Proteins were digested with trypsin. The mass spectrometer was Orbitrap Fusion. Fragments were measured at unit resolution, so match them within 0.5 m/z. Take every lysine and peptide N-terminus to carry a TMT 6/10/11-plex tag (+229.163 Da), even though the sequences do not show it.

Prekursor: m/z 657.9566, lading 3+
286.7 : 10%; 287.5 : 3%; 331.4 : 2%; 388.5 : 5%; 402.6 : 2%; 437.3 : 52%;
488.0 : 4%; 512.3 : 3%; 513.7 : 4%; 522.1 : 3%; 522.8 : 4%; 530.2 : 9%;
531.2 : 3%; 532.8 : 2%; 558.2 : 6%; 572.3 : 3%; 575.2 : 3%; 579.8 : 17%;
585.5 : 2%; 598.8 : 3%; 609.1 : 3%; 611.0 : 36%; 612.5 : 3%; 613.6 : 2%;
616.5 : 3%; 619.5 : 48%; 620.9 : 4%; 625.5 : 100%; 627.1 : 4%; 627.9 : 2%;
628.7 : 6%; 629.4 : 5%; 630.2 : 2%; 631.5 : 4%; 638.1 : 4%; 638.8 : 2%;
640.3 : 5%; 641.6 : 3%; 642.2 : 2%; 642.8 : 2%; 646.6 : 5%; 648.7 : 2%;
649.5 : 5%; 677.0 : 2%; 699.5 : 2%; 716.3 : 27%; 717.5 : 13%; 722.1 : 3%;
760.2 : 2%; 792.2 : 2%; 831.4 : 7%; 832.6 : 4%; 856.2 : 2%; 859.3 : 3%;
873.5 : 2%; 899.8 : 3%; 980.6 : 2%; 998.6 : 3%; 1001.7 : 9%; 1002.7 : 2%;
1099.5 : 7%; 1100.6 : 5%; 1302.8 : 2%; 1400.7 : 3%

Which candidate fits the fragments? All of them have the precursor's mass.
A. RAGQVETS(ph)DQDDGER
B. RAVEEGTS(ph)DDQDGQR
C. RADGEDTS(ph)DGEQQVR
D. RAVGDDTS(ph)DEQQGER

Choice C, RADGEDTS(ph)DGEQQVR. The number of matched b and y ions is 5 for A, 3 for B, 16 for C and 2 for D.

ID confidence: high
Ions assigned: y4 530.2, y6 716.3, y7 831.4, y9 1099.5, b3 572.3, b3^2 286.7, b4 629.4, b6 873.5, b6^2 437.3, b9^2 628.7, y4-18 512.3, y9-98 1001.7, b9-98^2 579.8, b9-18^2 619.5, prec-98^3 625.5, y4+i 531.2, b4+i 630.2, y6+i 717.5, y9-98+i 1002.7, y9+i 1100.6